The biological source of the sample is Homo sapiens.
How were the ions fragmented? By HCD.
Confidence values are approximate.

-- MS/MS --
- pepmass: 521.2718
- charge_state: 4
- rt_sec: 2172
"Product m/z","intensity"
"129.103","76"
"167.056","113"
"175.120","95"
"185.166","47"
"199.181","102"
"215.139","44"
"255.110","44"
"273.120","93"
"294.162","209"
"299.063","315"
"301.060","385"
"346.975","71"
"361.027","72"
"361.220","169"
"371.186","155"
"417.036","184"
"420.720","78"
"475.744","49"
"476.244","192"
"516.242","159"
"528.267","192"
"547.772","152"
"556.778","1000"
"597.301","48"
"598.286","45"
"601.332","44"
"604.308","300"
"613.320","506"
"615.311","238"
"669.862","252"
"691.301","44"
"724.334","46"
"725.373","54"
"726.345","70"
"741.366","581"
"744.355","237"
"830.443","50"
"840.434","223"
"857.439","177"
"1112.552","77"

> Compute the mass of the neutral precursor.
2081.058 Da, which is the difference m/z − 1.00728 multiplied by 4.

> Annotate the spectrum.
175.120 -> y1 | 361.220 -> y3 | 476.244 -> y4 | 604.308 -> y5 | 741.366 -> y6 | 371.186 -> y6++ | 840.434 -> y7 | 420.720 -> y7++ | 528.267 -> y9++ | 1112.552 -> y10 | 556.778 -> y10++ | 613.320 -> y11++ | 669.862 -> y12++ | 516.242 -> b5 | 615.311 -> b6 | 744.355 -> b7 | 857.439 -> b8 | 724.334 -> y6-NH3 | 475.744 -> y8-H2O++ | 547.772 -> y10-H2O++ | 725.373 -> y13-H2O++ | 597.301 -> b6-H2O | 598.286 -> b6-NH3 | 726.345 -> b7-H2O | 255.110 -> internal GSQ-H2O | 273.120 -> internal GSQ

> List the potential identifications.
- GSKENVELLGSQVHQDSVR, probability 0.99

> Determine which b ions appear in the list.
b5, b6, b7 and b8.